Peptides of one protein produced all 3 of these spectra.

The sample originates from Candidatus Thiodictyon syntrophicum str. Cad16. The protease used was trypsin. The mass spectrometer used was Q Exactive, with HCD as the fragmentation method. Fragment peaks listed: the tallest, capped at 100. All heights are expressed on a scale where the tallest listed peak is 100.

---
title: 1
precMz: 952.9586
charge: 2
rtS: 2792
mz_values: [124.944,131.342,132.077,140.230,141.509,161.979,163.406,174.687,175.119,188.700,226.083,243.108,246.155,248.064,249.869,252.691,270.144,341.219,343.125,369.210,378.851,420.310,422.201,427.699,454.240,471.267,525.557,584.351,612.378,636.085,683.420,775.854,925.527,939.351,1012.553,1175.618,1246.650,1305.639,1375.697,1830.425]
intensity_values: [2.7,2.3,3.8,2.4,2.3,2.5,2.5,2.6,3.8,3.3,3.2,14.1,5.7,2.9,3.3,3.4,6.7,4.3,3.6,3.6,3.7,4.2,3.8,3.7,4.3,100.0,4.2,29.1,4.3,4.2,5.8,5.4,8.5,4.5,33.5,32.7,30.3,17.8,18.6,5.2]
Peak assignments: y1 at 175.119; internal NQ at 243.108; y2 at 246.155; internal QVL at 341.219; y4-NH3 at 454.240; y4 at 471.267; y5 at 584.351; y6 at 683.420; y8 at 925.527; y9 at 1012.553; y10 at 1175.618; y11 at 1246.650; y12 at 1375.697
Suggested sequence: SENQAEAYSNQVLPQAR
Certainty: very strong
Next best: none in contention

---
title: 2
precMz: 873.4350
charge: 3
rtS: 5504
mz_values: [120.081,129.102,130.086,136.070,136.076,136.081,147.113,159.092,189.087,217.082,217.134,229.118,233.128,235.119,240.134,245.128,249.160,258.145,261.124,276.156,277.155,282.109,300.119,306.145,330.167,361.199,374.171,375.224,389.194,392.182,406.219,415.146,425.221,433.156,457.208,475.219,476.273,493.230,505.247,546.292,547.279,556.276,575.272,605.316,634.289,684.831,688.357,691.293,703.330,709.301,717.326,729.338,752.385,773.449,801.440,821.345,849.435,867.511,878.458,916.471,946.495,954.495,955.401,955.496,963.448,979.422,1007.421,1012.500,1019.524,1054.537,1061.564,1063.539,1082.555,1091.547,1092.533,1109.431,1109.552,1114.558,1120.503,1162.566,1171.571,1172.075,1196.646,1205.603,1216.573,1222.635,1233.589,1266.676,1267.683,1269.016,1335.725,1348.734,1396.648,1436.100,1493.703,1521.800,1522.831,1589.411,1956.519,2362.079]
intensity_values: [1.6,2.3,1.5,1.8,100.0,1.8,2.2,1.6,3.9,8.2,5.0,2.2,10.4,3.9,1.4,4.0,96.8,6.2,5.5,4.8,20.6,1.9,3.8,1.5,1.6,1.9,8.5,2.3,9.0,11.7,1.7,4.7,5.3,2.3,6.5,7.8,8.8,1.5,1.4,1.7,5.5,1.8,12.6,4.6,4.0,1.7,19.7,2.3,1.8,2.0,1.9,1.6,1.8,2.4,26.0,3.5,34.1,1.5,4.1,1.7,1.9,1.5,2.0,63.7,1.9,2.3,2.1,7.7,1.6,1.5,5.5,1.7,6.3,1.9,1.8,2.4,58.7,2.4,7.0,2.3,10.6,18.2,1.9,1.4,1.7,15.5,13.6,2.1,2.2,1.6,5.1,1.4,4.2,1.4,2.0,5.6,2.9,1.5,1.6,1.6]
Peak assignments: imm F at 120.081; y1-H2O at 129.102; y1-NH3 at 130.086; imm Y at 136.076; y1 at 147.113; imm W at 159.092; internal DT-CO at 189.087; internal DT at 217.082; internal PF-CO at 217.134; internal LD at 229.118; internal PY-CO at 233.128; internal PH at 235.119; internal PF at 245.128; a2 at 249.160; y2-H2O at 258.145; internal PY at 261.124; y2 at 276.156; b2 at 277.155; internal LDT at 330.167; b3-H2O at 374.171; y3 at 375.224; internal PGPH at 389.194; b3 at 392.182; y7++ at 425.221; internal DTTD at 433.156; b4-H2O at 475.219; y4 at 476.273; b4 at 493.230; internal PYPF at 505.247; internal PGPHW at 575.272; y5 at 605.316; internal PYPFE at 634.289; internal PGPHWL at 688.357; b6-H2O at 691.293; internal PFETVE at 703.330; b6 at 709.301; y6 at 752.385; y7 at 849.435; y14++ at 878.458; y16-H2O++ at 946.495; y16++ at 955.496; y8 at 1012.500; y18-H2O++ at 1054.537; y18++ at 1063.539; y9-H2O at 1091.547; y9-NH3 at 1092.533; y9 at 1109.552; y20-H2O++ at 1162.566; y20++ at 1171.571; b20++ at 1172.075; y10-NH3 at 1205.603; y10 at 1222.635; y11 at 1335.725; b12 at 1396.648; y12 at 1521.800
Suggested sequence: YLDTTDPGPHWLIPYPFETVEK
Certainty: very strong
Next best: none in contention

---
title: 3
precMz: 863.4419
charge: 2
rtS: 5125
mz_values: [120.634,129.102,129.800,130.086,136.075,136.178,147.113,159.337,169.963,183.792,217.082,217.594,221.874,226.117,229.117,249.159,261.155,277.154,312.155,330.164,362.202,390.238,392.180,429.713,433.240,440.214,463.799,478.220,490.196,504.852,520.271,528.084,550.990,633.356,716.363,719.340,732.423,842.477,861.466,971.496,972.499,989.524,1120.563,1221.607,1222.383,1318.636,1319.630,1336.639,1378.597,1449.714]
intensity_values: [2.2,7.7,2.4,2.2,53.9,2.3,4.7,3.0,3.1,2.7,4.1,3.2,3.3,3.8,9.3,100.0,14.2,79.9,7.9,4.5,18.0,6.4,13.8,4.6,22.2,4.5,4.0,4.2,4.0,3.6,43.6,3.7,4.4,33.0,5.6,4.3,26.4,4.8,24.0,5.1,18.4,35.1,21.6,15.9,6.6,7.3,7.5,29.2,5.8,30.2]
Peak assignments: y1-H2O at 129.102; y1-NH3 at 130.086; imm Y at 136.075; y1 at 147.113; internal DT at 217.082; internal LD at 229.117; a2 at 249.159; y2 at 261.155; b2 at 277.154; internal LDT-H2O at 312.155; internal LDT at 330.164; y3 at 362.202; b3 at 390.238; internal YLD at 392.180; y4 at 433.240; internal TMQE at 490.196; y5 at 520.271; y6 at 633.356; y13-H2O++ at 716.363; b6-H2O at 719.340; y7 at 732.423; y8 at 861.466; y9-NH3 at 972.499; y9 at 989.524; y10 at 1120.563; y11 at 1221.607; y12-H2O at 1318.636; y12-H2O isotope at 1319.630; y12 at 1336.639; y13 at 1449.714
Suggested sequence: LYLDTMQEVLSATNK
Certainty: very strong
Next best: none in contention

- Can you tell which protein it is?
  Protein HflK (THSYN_15670, A0A2K8U9L2).

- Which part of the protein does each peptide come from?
  YLDTTDPGPHWLIPYPFETVEK (104-125), SENQAEAYSNQVLPQAR (255-271), LYLDTMQEVLSATNK (317-331).

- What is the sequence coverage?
  The coverage comes to 54 of 388 residues, or 14%.